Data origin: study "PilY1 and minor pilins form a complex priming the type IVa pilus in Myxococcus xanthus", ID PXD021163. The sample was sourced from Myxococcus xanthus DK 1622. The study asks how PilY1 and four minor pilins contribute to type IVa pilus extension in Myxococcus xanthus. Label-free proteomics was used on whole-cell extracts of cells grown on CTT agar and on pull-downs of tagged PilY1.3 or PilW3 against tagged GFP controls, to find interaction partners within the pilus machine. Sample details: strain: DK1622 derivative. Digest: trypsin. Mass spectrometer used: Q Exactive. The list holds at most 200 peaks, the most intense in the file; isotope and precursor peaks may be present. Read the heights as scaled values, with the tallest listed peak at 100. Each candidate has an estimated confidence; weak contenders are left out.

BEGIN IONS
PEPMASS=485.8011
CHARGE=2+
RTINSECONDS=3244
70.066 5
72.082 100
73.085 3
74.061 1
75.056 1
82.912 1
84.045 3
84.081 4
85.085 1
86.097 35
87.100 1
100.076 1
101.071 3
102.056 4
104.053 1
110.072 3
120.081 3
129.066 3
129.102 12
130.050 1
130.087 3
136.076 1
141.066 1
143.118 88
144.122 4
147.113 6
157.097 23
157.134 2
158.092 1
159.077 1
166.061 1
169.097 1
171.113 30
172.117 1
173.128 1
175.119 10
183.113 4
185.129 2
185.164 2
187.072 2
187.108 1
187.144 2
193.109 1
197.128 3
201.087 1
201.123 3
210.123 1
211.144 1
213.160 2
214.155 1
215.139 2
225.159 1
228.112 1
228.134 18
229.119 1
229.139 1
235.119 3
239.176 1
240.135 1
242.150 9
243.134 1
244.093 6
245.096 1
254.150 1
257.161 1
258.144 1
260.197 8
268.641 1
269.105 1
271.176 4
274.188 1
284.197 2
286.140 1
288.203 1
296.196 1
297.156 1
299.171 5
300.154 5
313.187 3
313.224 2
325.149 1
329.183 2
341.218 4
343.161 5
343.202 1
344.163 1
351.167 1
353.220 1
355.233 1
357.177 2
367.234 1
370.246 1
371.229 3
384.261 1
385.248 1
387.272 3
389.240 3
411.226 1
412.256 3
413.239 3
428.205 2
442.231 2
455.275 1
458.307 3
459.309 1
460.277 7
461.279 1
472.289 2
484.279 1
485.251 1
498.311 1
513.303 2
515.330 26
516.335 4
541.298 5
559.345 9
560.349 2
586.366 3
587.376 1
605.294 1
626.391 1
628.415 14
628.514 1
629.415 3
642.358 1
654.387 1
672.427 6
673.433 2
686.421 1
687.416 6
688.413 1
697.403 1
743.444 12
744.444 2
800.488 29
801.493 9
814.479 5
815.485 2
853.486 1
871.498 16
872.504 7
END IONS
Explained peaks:
147.113  y1
260.197  y2
389.240  y3
460.277  y4
559.345  y5
672.427  y6
800.488  y8
171.113  b2
228.134  b3
299.171  b4
412.256  b5
129.102  y1-H2O
130.087  y1-NH3
371.229  y3-H2O
210.123  b3-H2O
143.118  a2
271.176  a4
384.261  a5
101.071  GA-CO internal
129.066  GA internal
157.097  VG internal
157.134  AI-CO internal
185.129  AI internal
185.164  IV-CO internal
201.087  AE internal
213.160  IV internal
215.139  EL-CO internal
242.150  GAI internal
243.134  EL internal
284.197  AIV internal
300.154  VAE internal
341.218  VGAI internal
355.233  AIVA internal
413.239  IVAE internal
72.082  immonium V
84.045  immonium E-H2O
84.081  immonium K-NH3
86.097  immonium L/I
102.056  immonium E
73.085  immonium V M+1
85.085  immonium K-NH3 M+1
87.100  immonium L/I M+1
144.122  a2 M+1
172.117  b2 M+1
229.139  b3 M+1
461.279  y4 M+1
560.349  y5 M+1
673.433  y6 M+1
801.493  y8 M+1
Matches:
1. AVGAIVAELK 99%
Modified residues: none
Formula: C44H79N11O13
Calculated mass: 969.5859 Da
Share of listed intensity explained: 69%
Bond coverage: 8 of 9
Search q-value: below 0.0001
Source protein: Chaperonin GroEL 2 (groEL2, Q1D2S1)
Residues: 122-131
Protein's organism: Myxococcus xanthus
Measured neutral mass: 969.588 Da